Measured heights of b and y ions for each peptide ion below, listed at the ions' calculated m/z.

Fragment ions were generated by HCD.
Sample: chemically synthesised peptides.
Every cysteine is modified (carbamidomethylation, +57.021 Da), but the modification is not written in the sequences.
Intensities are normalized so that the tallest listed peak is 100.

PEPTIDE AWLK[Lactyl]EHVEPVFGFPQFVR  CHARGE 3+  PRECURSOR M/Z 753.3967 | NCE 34
  '175.12': 41.04 y1
  '258.12': 49.44 b2
  '323.69': 26.00 y5(2+)
  '397.22': 5.87 y6(2+)
  '421.26': 6.27 y3
  '549.31': 9.21 y4
  '571.32': 4.50 b4
  '581.80': 4.57 b9(2+)
  '646.37': 100.00 y5
  '793.44': 15.48 y6
  '837.43': 14.12 b6
  '850.46': 59.81 y7
  '936.49': 15.32 b7
  '997.53': 70.41 y8
  '1065.54': 32.79 b8
  '1096.59': 7.14 y9
  '1193.65': 34.13 y10
  '1261.66': 16.50 b10
  '1322.69': 14.12 y11
  '1421.76': 9.52 y12
  '1465.75': 6.57 b12

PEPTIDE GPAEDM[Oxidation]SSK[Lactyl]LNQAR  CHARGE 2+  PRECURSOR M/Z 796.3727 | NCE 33
  '155.08': 63.92 b2
  '175.12': 100.00 y1
  '226.12': 58.94 b3
  '355.16': 32.64 b4
  '488.26': 34.52 y4
  '488.26': 34.52 y8(2+)
  '601.34': 27.37 y5
  '888.49': 42.80 y7
  '975.52': 59.72 y8
  '1122.56': 22.81 y9

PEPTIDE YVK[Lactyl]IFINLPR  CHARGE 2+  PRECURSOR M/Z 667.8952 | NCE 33
  '175.12': 9.43 y1
  '263.14': 7.70 b2
  '272.17': 14.83 y2
  '385.26': 4.52 y3
  '463.26': 40.48 b3
  '499.30': 16.55 y4
  '536.83': 3.08 y8(2+)
  '576.34': 4.02 b4
  '612.38': 21.34 y5
  '759.45': 100.00 y6
  '872.54': 77.54 y7
  '1072.65': 73.05 y8
  '1171.72': 4.00 y9

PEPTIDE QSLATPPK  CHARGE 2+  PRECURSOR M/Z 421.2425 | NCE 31
  '147.11': 32.62 y1
  '216.10': 1.42 b2
  '221.64': 1.39 y4(2+)
  '244.17': 3.75 y2
  '329.18': 9.78 b3
  '341.22': 4.90 y3
  '400.22': 9.23 b4
  '442.27': 100.00 y4
  '501.27': 11.94 b5
  '513.30': 50.88 y5
  '626.39': 1.50 y6
  '713.42': 22.67 y7

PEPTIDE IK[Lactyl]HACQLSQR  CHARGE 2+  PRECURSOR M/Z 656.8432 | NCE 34
  '175.12': 36.87 y1
  '314.21': 42.75 b2
  '390.21': 31.84 y3
  '451.27': 100.00 b3
  '503.29': 24.16 y4
  '522.30': 21.77 b4
  '631.35': 17.71 y5

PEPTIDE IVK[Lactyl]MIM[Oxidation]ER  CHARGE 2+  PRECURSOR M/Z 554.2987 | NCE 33
  '175.12': 49.19 y1
  '213.16': 23.82 b2
  '304.16': 10.62 y2
  '413.28': 23.94 b3
  '448.22': 30.22 y6(2+)
  '451.20': 16.54 y3
  '497.76': 11.91 y7(2+)
  '564.28': 46.58 y4
  '695.32': 94.29 y5
  '895.44': 100.00 y6
  '994.51': 10.77 y7

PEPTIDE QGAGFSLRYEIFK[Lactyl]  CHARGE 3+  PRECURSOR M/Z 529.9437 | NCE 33
  '110.07': 2.43 y1(2+)
  '186.09': 41.80 b2
  '257.12': 6.80 b3
  '637.84': 7.11 y9(2+)
  '666.35': 57.47 y10(2+)
  '701.87': 100.00 y11(2+)